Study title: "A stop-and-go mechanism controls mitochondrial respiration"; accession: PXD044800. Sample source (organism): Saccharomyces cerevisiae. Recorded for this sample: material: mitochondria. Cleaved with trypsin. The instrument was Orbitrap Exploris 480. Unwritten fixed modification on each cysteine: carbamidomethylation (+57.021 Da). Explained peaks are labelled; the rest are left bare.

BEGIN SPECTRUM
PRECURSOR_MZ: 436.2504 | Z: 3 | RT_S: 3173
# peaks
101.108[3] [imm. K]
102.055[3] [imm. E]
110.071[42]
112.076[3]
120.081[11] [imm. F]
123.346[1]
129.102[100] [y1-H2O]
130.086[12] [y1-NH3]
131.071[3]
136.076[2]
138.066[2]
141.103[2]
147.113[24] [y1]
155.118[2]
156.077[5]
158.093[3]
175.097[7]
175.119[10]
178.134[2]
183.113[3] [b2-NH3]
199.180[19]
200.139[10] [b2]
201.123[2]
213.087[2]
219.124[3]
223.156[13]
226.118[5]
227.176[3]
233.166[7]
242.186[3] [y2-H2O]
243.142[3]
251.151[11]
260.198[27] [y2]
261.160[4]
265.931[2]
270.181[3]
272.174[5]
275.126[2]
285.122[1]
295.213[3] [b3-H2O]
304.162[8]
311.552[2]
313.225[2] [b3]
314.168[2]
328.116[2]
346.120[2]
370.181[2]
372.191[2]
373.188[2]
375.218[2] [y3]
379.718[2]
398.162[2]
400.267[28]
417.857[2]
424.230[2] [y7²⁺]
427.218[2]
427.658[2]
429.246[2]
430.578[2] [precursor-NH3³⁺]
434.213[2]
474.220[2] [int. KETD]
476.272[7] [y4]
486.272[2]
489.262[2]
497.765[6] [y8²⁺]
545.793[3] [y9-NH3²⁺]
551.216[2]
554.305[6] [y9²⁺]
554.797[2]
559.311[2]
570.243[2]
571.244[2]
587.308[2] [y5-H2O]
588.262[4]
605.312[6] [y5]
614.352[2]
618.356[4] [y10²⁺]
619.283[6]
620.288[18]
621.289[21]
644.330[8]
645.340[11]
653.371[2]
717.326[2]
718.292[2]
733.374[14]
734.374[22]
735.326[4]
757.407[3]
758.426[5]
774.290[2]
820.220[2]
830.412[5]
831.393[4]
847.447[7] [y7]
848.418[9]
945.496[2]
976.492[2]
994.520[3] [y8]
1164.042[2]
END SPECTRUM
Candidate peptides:
* AKLFNKETDIK - 99%
Modifications: none
Precursor error: +0.1 ppm
Explained intensity: 39%
Cleavages seen: 9 of 10
From protein: Mitochondrial inner membrane m-AAA protease component YTA10 (AFG3, P39925)
Neutral mass: 1305.729 Da
Order not shown by the fragments: N5-K6